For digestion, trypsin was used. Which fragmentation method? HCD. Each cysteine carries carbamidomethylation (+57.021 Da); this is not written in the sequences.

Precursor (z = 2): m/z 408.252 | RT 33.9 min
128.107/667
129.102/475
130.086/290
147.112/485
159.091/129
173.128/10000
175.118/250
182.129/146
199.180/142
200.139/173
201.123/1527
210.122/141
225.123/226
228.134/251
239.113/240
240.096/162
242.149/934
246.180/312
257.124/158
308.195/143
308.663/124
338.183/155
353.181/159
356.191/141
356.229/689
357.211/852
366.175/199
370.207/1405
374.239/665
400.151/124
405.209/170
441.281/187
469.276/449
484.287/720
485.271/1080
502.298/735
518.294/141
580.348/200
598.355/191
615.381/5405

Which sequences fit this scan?
1. SILQQVK [secure, 99%]

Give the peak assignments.
129.102 (y_1-H2O) | 130.086 (y_1-NH3) | 147.112 (y_1) | 173.128 (a_2) | 200.139 (internal-QV-CO) | 201.123 (b_2) | 228.134 (internal-QV) | 242.149 (internal-LQ) | 246.180 (y_2) | 257.124 (internal-QQ) | 308.195 (y_5 2+) | 356.191 (internal-QQV) | 356.229 (y_3-H2O) | 357.211 (y_3-NH3) | 370.207 (internal-LQQ) | 374.239 (y_3) | 469.276 (internal-LQQV) | 484.287 (y_4-H2O) | 485.271 (y_4-NH3) | 502.298 (y_4) | 598.355 (y_5-NH3) | 615.381 (y_5)

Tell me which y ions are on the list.
y1, y2, y3, y4 and y5.

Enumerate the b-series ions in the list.
b2.

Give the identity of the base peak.
It is a_2 at m/z 173.128: the first 2 residues (SI), charge 1+, minus CO.